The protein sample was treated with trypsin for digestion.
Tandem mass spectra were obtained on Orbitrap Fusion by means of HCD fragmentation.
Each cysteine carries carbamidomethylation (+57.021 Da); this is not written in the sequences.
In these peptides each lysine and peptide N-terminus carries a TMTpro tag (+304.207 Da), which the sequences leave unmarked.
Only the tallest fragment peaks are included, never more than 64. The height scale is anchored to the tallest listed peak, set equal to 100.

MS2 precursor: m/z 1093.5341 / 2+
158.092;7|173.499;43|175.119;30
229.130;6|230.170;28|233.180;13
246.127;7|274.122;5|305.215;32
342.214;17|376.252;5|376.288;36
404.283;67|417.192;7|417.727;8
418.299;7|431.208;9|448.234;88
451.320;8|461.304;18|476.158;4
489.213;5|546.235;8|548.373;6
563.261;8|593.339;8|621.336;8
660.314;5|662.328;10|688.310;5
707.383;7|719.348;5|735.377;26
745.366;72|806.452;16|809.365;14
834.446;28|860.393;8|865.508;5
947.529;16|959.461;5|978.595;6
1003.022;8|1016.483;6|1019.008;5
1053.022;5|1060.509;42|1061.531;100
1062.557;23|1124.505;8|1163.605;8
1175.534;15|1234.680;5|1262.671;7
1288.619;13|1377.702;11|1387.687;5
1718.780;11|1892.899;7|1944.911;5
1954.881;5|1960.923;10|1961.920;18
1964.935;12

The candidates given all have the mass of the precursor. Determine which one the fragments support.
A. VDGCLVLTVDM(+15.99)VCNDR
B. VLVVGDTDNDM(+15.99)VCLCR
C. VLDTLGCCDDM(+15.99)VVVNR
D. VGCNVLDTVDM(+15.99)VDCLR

Candidate D, VGCNVLDTVDM(+15.99)VDCLR. Ion matches (b and y): 2 for A, 3 for B, 2 for C and 16 for D.

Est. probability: 99%
Interpreted peaks: 158.09 = y1-NH3; 175.12 = y1; 246.13 = internal CL-CO; 274.12 = internal CL; 305.22 = tag ion; 376.29 = a1; 404.28 = b1; 431.21 = y3-NH3; 448.23 = y3; 461.30 = b2; 546.24 = y4-NH3; 563.26 = y4; 593.34 = a3; 621.34 = b3; 662.33 = y5; 707.38 = a4; 735.38 = b4; 745.37 = y6-CH4SO; 806.45 = a5; 809.37 = y6; 834.45 = b5; 860.39 = y7-CH4SO; 947.53 = b6; 959.46 = y8-CH4SO; 1060.51 = y9-CH4SO; 1061.53 = parent-CH4SO(2+); 1062.56 = b7; 1124.51 = y9; 1163.61 = b8; 1175.53 = y10-CH4SO; 1234.68 = a9; 1262.67 = b9; 1288.62 = y11-CH4SO; 1377.70 = b10; 1387.69 = y12-CH4SO; 1718.78 = y15-CH4SO